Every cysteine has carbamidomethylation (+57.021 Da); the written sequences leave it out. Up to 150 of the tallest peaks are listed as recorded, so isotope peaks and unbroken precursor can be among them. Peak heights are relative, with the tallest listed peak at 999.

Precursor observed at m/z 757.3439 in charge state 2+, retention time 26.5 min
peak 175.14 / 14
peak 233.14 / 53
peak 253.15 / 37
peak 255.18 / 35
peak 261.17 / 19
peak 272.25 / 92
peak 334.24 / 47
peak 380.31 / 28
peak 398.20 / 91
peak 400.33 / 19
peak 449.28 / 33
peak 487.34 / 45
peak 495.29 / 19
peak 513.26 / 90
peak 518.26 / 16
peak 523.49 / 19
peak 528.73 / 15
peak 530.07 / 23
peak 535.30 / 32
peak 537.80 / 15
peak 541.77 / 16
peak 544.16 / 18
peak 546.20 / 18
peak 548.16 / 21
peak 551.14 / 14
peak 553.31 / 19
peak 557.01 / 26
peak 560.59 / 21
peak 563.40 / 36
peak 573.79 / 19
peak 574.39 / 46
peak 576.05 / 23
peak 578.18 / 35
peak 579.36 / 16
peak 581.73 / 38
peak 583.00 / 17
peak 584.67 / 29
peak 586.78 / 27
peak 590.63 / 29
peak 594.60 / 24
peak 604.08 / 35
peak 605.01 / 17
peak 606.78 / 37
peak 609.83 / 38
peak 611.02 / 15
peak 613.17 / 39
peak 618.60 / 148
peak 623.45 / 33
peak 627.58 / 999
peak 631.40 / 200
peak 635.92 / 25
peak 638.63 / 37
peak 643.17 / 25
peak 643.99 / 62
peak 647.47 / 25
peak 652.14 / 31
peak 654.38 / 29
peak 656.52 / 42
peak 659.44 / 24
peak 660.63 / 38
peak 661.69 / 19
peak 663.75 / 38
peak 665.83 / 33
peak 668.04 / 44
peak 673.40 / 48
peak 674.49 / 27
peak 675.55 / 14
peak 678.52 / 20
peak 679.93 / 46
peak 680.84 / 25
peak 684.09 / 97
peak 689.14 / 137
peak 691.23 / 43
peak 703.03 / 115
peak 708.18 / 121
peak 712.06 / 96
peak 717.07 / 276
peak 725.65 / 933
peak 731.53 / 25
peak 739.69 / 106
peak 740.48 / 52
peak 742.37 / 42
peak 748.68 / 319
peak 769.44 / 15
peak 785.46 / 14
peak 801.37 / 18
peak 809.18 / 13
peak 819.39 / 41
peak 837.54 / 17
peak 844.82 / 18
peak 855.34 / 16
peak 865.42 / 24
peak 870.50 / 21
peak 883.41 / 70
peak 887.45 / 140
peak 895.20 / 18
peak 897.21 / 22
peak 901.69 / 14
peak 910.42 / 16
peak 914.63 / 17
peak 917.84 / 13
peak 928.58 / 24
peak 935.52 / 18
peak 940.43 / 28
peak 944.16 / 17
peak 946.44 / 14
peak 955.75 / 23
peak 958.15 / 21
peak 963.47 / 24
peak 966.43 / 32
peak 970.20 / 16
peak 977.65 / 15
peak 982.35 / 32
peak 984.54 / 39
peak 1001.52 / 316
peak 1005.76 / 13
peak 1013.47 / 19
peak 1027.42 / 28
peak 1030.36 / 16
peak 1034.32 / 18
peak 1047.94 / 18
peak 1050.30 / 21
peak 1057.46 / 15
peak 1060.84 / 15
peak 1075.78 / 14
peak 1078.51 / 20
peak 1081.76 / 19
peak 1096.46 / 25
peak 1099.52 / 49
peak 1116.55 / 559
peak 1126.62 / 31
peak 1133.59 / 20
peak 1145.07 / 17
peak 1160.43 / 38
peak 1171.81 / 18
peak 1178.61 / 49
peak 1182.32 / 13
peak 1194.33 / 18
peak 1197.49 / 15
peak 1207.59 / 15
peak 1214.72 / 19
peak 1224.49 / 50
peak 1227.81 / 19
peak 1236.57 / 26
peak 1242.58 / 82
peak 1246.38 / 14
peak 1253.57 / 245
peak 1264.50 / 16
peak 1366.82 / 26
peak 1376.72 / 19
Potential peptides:
1. M(+15.99)LHDNQQGSSQPR (prob. 99%)
Mods: oxidation on M1
Monoisotopic mass: 1512.6739 Da
Error: -0.5 ppm
Intensity explained: 46%
Cleavages seen: 9 of 12
Protein match: PDZ and LIM domain protein 3 (PDLIM3, A0A6J0UD35)
Organism: Pogona vitticeps
Measured neutral mass: 1512.673 Da
Fragment ions:
627.58,y(11)²⁺
1116.55,y(10)
748.68,p-H2O²⁺
1001.52,y(9)
1253.57,y(11)
631.40,y(6)
618.60,y(11)-H2O²⁺
887.45,y(8)
684.09,y(12)²⁺
272.25,y(2)
398.20,b(3)
513.26,b(4)
1242.58,b(11)
883.41,b(7)
233.14,a(2)
1224.49,b(11)-H2O
1099.52,y(10)-NH3
574.39,y(5)
487.34,y(4)
742.37,y(7)-NH3
984.54,y(9)-NH3
255.18,y(2)-NH3
940.43,b(8)
1027.42,b(9)
1236.57,y(11)-NH3
1096.46,b(10)-H2O
865.42,b(7)-H2O
870.50,y(8)-NH3

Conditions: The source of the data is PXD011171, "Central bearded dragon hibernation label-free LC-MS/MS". The sample was prepared from Pogona vitticeps. The proteins underwent trypsin digestion. Instrument used: Orbitrap Fusion Lumos. Fragments were measured at unit resolution, so match them within 0.5 m/z.